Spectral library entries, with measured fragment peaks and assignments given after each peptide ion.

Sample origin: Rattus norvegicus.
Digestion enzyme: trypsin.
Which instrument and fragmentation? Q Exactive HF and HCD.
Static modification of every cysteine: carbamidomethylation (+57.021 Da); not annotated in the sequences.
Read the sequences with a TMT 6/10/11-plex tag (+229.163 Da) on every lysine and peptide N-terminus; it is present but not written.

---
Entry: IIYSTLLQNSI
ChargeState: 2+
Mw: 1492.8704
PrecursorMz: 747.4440
mz: [920.568, 807.484, 1033.650, 789.474, 202.083, 902.559, 343.255, 230.170, 456.339, 120.081, 934.548, 242.151, 101.072, 706.434, 619.407, 473.330, 219.134, 175.119, 443.225, 243.109, 315.166, 376.276, 1161.718, 226.083, 648.398, 426.202, 381.180, 386.233, 316.152, 395.238, 174.088, 451.783, 541.320, 313.115, 892.578, 270.146, 851.420, 333.178, 201.124, 441.271, 444.217, 110.072, 315.260, 225.099, 1050.682, 554.351, 159.092, 136.076, 356.196, 460.790, 719.464, 697.409, 330.141, 304.314, 380.192, 722.441, 559.333, 107.967, 157.061, 425.220, 183.150, 173.129, 919.565, 457.348]
rel: [100, 79, 60, 49, 36, 32, 29, 28, 26, 24, 22, 22, 21, 19, 19, 18, 17, 17, 17, 16, 16, 15, 15, 15, 14, 14, 14, 13, 13, 12, 12, 11, 11, 10, 10, 10, 9, 9, 9, 9, 8, 8, 8, 8, 7, 7, 7, 7, 7, 7, 6, 6, 6, 6, 6, 6, 6, 6, 6, 6, 6, 6, 6, 6]
assignment: ["b6", "b5", "b7", "b5-H2O", "NS internal", "b6-H2O", "b1", "cleaved tag", "b2", null, null, "LQ internal", "imm Q", "b4", "b3", null, "y2", null, "y4-H2O", "QN internal", "y3-H2O", null, "b8", null, null, null, null, null, "y3-NH3", null, "NS-CO internal", null, null, null, "a6", null, null, "y3", "y2-H2O", null, null, null, "a1", null, null, null, null, "imm Y", "LQN internal", null, null, null, "QNS internal", null, null, null, null, null, null, null, null, null, null, null]
Match confidence: 0.99

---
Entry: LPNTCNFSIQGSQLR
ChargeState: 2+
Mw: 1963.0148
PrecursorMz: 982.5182
mz: [343.255, 230.170, 1621.778, 315.260, 974.008, 175.119, 811.393, 1807.884, 758.388, 543.339, 109.165, 888.494, 1806.921, 109.221, 973.510, 688.376, 415.251, 560.316, 727.397, 138.055, 797.908, 1422.604, 1348.635, 472.295, 136.076, 359.213, 946.465, 1035.554, 473.331, 890.467, 1005.488, 962.517, 1047.448, 1735.871, 212.103, 1163.587, 1410.676, 204.087, 554.352, 1149.611, 1309.651, 1604.764, 962.191, 109.277, 801.462, 1276.647, 919.488, 1734.839, 1062.500, 168.066, 960.505, 1061.503, 176.160, 661.331, 918.474, 173.150, 175.156, 304.295, 960.994, 802.885, 859.434, 379.696, 1076.554, 671.356]
rel: [100, 63, 60, 43, 19, 17, 12, 11, 11, 10, 10, 10, 9, 9, 8, 8, 7, 7, 7, 7, 7, 7, 6, 6, 6, 6, 6, 6, 6, 6, 6, 5, 5, 5, 5, 5, 5, 5, 4, 4, 4, 4, 4, 4, 4, 4, 4, 4, 4, 4, 4, 4, 4, 4, 4, 4, 4, 4, 4, 3, 3, 3, 3, 3]
assignment: ["b1", "cleaved tag", "y14", "a1", "precursor-NH3^2", "y1", "y14^2", null, null, null, null, "y8", null, null, "precursor-H2O^2", "y6", null, "y5", null, null, null, null, null, null, null, null, null, "y9", null, null, null, null, null, null, "PN internal", "b8", "y12", null, "b3", "y10", "y11", "y14-NH3", null, null, "y7", "b9", null, null, null, null, null, null, null, null, null, null, null, null, null, "y14-NH3^2", null, null, "b7", "y6-NH3"]
Match confidence: 0.99

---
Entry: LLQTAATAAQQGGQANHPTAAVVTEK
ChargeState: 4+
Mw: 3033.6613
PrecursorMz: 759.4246
mz: [606.367, 854.965, 491.301, 455.783, 1144.688, 376.276, 369.740, 705.436, 910.479, 827.522, 505.318, 974.509, 756.483, 464.788, 685.448, 1070.644, 1018.544, 928.569, 378.744, 584.398, 688.393, 414.263, 999.607, 918.996, 230.170, 334.221, 101.072, 565.249, 695.413, 826.452, 1116.582, 175.119, 638.871, 983.521, 226.119, 1116.096, 804.504, 667.434, 477.304, 200.103, 909.992, 981.600, 173.092, 248.181, 343.219, 155.081, 743.389, 875.542, 911.514, 1165.636, 965.999, 846.449, 535.826, 110.072, 692.392, 446.778, 983.020, 1054.059, 1166.606, 257.125, 1198.706, 641.376, 1104.578, 974.007]
rel: [100, 93, 92, 91, 66, 59, 57, 57, 54, 52, 47, 46, 43, 36, 36, 35, 34, 31, 31, 30, 26, 26, 24, 23, 22, 21, 20, 19, 19, 19, 19, 17, 16, 16, 16, 15, 15, 15, 15, 15, 15, 15, 14, 14, 14, 13, 13, 13, 13, 12, 12, 12, 11, 11, 11, 11, 11, 11, 10, 10, 10, 10, 9, 9]
assignment: ["y3", "y15^2", null, null, "y9", "y1", null, "y4", "y16-NH3^2", "b6", "y2", "y17-NH3^2", "b5", "y7-H2O^2", "b4", "b9", "y18^2", "b7", null, "b3", null, null, "b8", "y16^2", "cleaved tag", null, "imm Q", null, null, "y14^2", null, null, null, "y17^2+i", null, "b21^2", "y5", "b4-H2O", null, "AQ internal", "y16-H2O^2", "b8-H2O", "TA internal", null, null, "TA-H2O internal", null, "y6", null, "b22^2", null, "y15-NH3^2", null, "imm H", null, null, "y17^2", "y19^2", "y22-H2O^2", "QQ internal", "b10", "y10^2", "y20^2", "y17-H2O^2"]
Match confidence: 0.99

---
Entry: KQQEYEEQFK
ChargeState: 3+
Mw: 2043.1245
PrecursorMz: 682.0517
mz: [944.010, 676.376, 486.798, 376.275, 230.170, 632.853, 943.513, 523.344, 676.046, 697.373, 761.402, 651.407, 780.445, 909.491, 568.330, 1072.550, 422.279, 248.181, 472.802, 554.335, 935.493, 110.072, 618.852, 907.986, 834.939, 747.403, 408.279, 705.884, 358.248, 1201.589, 294.218, 175.119, 972.582, 935.001, 136.076, 101.071, 634.372, 826.445, 217.208, 518.241, 667.375, 683.878, 587.429, 673.382, 217.188, 1393.734, 176.160, 675.712, 1729.882, 632.350, 217.226, 173.149, 344.250, 528.778, 856.439, 280.220, 820.937, 486.302, 934.473, 104.943, 843.938, 755.417, 175.156, 960.500]
rel: [100, 68, 53, 49, 46, 42, 39, 39, 37, 37, 36, 31, 30, 27, 27, 22, 17, 17, 16, 15, 14, 14, 14, 13, 12, 11, 10, 9, 8, 8, 8, 8, 8, 8, 8, 7, 7, 7, 7, 6, 6, 6, 6, 6, 5, 5, 5, 5, 5, 5, 5, 5, 4, 4, 4, 4, 4, 4, 4, 4, 4, 4, 4, 4]
assignment: [null, "precursor-NH3^3", "b4^2", "y1", "cleaved tag", "b6^2", null, "y2", "precursor-H2O^3", "b7^2", "b8^2", "y3", "y4", "y5", "b5^2", "y6", "b3^2", null, null, null, null, null, null, null, "b9^2", null, null, null, "b2^2", "y7", "b1^2", null, "b4", null, "imm Y", "imm Q", "y3-NH3", null, null, null, null, null, "b1", null, null, "b7", null, null, null, null, null, null, null, null, null, null, null, null, null, null, null, null, null, null]
Match confidence: 0.99

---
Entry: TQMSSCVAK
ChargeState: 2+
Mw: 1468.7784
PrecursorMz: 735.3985
mz: [230.171, 217.646, 1312.663, 707.395, 622.308, 376.277, 726.396, 248.182, 1311.667, 726.882, 331.219, 459.277, 880.479, 565.281, 703.392, 175.119, 1023.492, 107.967, 1011.518, 1094.516, 924.416, 590.314, 447.314, 110.072, 1139.586, 1241.631, 1240.635, 304.305, 793.445, 562.327, 713.379, 546.382, 217.624, 101.071, 393.229, 175.157, 1025.025, 677.350, 702.390, 764.377, 706.405, 1295.647, 494.284, 672.386, 604.340, 303.224, 497.303, 608.364, 156.947, 460.198, 150.586, 116.572]
rel: [100, 77, 73, 65, 51, 45, 36, 33, 33, 31, 31, 28, 27, 27, 26, 25, 25, 24, 23, 21, 21, 20, 20, 19, 16, 15, 14, 13, 13, 13, 12, 11, 10, 10, 10, 10, 9, 9, 9, 9, 9, 8, 8, 8, 8, 8, 7, 7, 7, 7, 6, 6]
assignment: ["cleaved tag", null, null, null, null, "y1", "precursor-H2O^2", null, null, "precursor-NH3^2", "b1", "b2", "y6", null, null, null, "b7", null, "y7", "b8", "b6", "b3", "y2", null, "y8", null, null, null, "y5", "a3", null, "y3", null, "imm Q", null, null, null, "b4", null, "b5", "y4", null, null, null, null, "a1", null, null, null, null, null, null]
Match confidence: 0.99

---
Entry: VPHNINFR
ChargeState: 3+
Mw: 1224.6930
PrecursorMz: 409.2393
mz: [329.239, 110.072, 268.181, 663.357, 175.119, 282.178, 426.292, 549.314, 436.231, 339.201, 230.170, 301.243, 563.352, 158.093, 529.356, 403.563, 248.181, 646.334, 120.081, 376.277, 419.204, 322.189, 200.140, 260.184, 659.432, 559.299, 216.713, 661.438, 430.290, 112.087, 305.161, 216.690, 228.135, 315.261, 642.442, 382.301, 100.113, 811.389, 674.327, 136.075, 800.421, 288.204, 271.178, 328.237, 402.179, 691.398, 234.125, 449.242, 235.121, 290.693, 115.087, 116.071, 658.425, 629.312, 381.745, 170.060, 535.356, 207.124, 218.004, 325.202, 218.044, 102.056, 342.179, 343.256]
rel: [100, 84, 48, 45, 41, 32, 29, 29, 27, 23, 22, 13, 12, 11, 11, 11, 10, 10, 9, 9, 8, 8, 7, 7, 7, 6, 6, 6, 6, 6, 5, 5, 5, 5, 5, 5, 4, 4, 4, 4, 4, 4, 3, 3, 3, 3, 3, 3, 3, 3, 3, 3, 3, 3, 3, 3, 3, 3, 3, 3, 2, 2, 2, 2]
assignment: ["b1", "imm H", null, "y5", "y1", "b3^2", "b2", "y4", "y3", "b4^2", "cleaved tag", "a1", "b3", "y1-NH3", null, "precursor-NH3^3", null, "y5-NH3", "imm F", null, "y3-NH3", "y2", "NI-CO internal", null, null, null, null, null, null, "imm R-NH3", "y2-NH3", null, "NI internal", null, null, null, null, null, null, null, "y6", null, null, null, null, null, null, "y7^2", "PH internal", null, null, null, null, null, null, null, "a3", "PH-CO internal", null, null, null, null, "NIN internal", null]
Match confidence: 0.99